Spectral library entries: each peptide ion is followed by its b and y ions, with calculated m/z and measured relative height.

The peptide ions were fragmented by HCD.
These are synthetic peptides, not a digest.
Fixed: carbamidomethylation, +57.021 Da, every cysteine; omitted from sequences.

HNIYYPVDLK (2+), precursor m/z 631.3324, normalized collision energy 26
BEGIN PEAKS
147.113 (250) y1
252.109 (999) b2
260.197 (969) y2
365.193 (450) b3
375.224 (210) y3
394.690 (50) b6++
444.224 (10) b7++
474.292 (20) y4
501.738 (30) b8++
528.257 (260) b4
562.803 (20) y9++
571.345 (549) y5
691.320 (579) b5
734.408 (270) y6
887.441 (110) b7
897.472 (579) y7
1002.468 (689) b8
1010.556 (699) y8
1115.552 (140) b9
1124.599 (639) y9
END PEAKS

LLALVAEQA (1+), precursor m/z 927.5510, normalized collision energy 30
BEGIN PEAKS
218.114 (120) y2
227.175 (240) b2
298.213 (999) b3
347.156 (40) y3
411.297 (390) b4
418.193 (30) y4
510.365 (210) b5
517.262 (40) y5
581.402 (140) b6
710.445 (70) b7
END PEAKS

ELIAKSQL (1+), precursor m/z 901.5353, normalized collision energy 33
BEGIN PEAKS
243.134 (999) b2
260.160 (90) y2
347.193 (100) y3
356.218 (869) b3
427.255 (340) b4
475.287 (629) y4
546.325 (549) y5
555.350 (120) b5
642.382 (509) b6
659.409 (210) y6
770.441 (220) b7
END PEAKS

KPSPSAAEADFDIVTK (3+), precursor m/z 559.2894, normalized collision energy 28
BEGIN PEAKS
147.113 (130) y1
157.097 (10) b3++
226.155 (110) b2
248.160 (330) y2
284.658 (30) b6++
313.187 (60) b3
320.177 (190) b7++
347.229 (300) y3
361.708 (130) y6++
384.698 (250) b8++
419.221 (50) y7++
420.217 (90) b9++
454.740 (60) y8++
460.313 (220) y4
477.730 (90) b10++
497.272 (120) b5
568.309 (999) b6
575.340 (490) y5
608.778 (60) b12++
639.346 (929) b7
665.320 (20) b13++
682.341 (10) y13++
722.408 (569) y6
765.378 (10) b15++
768.389 (759) b8
837.435 (739) y7
839.426 (120) b9
908.472 (509) y8
954.453 (120) b10
1037.515 (130) y9
1108.552 (20) y10
1216.548 (40) b12
END PEAKS